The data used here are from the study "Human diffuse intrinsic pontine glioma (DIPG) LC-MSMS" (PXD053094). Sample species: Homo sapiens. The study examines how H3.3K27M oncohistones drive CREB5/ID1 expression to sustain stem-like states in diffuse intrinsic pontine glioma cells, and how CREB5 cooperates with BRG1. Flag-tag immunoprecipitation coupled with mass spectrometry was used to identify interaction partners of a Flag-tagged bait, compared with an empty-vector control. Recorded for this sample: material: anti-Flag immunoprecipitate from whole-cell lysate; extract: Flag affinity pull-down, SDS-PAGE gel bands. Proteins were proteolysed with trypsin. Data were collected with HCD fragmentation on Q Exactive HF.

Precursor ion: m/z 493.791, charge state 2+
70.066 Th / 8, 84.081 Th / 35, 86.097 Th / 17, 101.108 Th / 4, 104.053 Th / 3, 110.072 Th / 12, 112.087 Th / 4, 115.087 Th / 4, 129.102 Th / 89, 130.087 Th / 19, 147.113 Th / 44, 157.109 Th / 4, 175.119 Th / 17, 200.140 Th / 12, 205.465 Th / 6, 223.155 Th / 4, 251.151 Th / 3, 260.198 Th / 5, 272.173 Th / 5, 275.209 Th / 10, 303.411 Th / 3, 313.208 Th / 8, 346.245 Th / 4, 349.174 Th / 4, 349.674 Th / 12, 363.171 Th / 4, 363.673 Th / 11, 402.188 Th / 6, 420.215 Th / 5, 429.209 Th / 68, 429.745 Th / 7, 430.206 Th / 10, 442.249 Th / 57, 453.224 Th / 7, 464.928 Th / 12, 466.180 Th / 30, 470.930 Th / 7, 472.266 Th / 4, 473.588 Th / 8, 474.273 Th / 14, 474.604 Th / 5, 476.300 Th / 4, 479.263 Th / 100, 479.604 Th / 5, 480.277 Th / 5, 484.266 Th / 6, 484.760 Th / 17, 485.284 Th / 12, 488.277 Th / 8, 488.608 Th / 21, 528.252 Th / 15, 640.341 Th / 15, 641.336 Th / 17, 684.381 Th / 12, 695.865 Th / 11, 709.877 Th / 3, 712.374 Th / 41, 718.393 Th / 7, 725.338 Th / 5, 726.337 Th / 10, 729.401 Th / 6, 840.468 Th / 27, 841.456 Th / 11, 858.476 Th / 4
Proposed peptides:
- RQNEIAKK (fairly high, 95%)
PTMs: none | Chemical formula: C41H75N15O13 | Calculated monoisotopic mass: 985.5669 Da | Share of listed intensity explained: 35% | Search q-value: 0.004 | Species: Homo sapiens
Ion assignments:
* 84.081 = imm(K-NH3)
* 86.097 = imm(L/I)
* 101.108 = imm(K)
* 112.087 = imm(R-NH3)
* 129.102 = y1-H2O
* 130.087 = y1-NH3
* 147.113 = y1
* 275.209 = y2
* 346.245 = y3
* 528.252 = b4
* 641.336 = b5
* 684.381 = a6
* 712.374 = b6
* 840.468 = b7